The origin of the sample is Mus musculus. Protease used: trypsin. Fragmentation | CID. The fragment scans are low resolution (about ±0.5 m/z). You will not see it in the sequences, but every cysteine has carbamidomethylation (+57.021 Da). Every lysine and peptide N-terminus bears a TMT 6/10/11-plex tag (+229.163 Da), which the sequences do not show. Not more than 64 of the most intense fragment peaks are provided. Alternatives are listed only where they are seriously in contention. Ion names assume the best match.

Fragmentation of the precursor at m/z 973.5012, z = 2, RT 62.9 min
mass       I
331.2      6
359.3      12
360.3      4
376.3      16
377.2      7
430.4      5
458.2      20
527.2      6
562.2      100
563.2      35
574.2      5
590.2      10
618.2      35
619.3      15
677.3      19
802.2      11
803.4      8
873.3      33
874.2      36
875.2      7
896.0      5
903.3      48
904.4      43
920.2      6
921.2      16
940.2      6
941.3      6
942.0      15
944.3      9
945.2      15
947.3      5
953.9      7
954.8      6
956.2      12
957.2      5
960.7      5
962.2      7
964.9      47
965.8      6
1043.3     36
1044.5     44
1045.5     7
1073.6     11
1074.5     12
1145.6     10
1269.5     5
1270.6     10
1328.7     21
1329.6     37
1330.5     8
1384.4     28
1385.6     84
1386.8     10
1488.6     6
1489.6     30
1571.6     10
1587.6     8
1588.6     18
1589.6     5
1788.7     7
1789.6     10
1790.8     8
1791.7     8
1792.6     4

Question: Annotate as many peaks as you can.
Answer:
m/z 331.2: a1
m/z 359.3: b1 or y1-NH3
m/z 376.3: y1
m/z 430.4: a2
m/z 458.2: b2
m/z 562.2: y3
m/z 563.2: y3 isotope
m/z 590.2: a3
m/z 618.2: b3
m/z 619.3: b3 isotope
m/z 677.3: y4
m/z 802.2: b5
m/z 873.3: b6
m/z 903.3: y6
m/z 1043.3: b8
m/z 1073.6: y8
m/z 1269.5: b10
m/z 1328.7: y11
m/z 1384.4: b11
m/z 1488.6: y12
m/z 1587.6: y13

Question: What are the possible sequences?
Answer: EVCPSAVAPEDGEK (prob. 99%)

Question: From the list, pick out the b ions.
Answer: b2, b3, b5, b6, b8, b10 and b11.

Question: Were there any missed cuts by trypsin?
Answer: Count: 0.